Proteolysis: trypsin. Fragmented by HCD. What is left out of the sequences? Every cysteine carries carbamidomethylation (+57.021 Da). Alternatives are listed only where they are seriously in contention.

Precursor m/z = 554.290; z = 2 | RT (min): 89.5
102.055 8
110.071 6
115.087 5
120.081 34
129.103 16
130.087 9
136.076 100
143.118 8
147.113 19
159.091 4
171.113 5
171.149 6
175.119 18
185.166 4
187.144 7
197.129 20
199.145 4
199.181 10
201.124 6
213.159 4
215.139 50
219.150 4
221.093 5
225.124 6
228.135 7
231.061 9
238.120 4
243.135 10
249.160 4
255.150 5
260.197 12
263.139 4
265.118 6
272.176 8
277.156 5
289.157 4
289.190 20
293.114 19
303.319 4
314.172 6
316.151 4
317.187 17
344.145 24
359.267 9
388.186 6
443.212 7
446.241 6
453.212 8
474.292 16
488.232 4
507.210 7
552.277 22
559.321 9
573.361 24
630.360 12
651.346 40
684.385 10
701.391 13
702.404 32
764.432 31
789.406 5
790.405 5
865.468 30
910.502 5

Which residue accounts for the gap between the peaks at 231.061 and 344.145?
The two peaks differ by 113.084; this matches leucine or isoleucine (L/I), residue mass 113.084.

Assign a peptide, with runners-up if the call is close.
DDILVVYDR, probability 99%

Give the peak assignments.
ion	m/z
y1	175.119
y3	453.212
y4	552.277
y5	651.346
y6	764.432
b2	231.061
b3	344.145
a3	316.151
immonium Y	136.076

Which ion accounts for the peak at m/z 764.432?
The identity of the m/z 764.432 peak is y6: the last 6 residues (LVVYDR), charge 1+.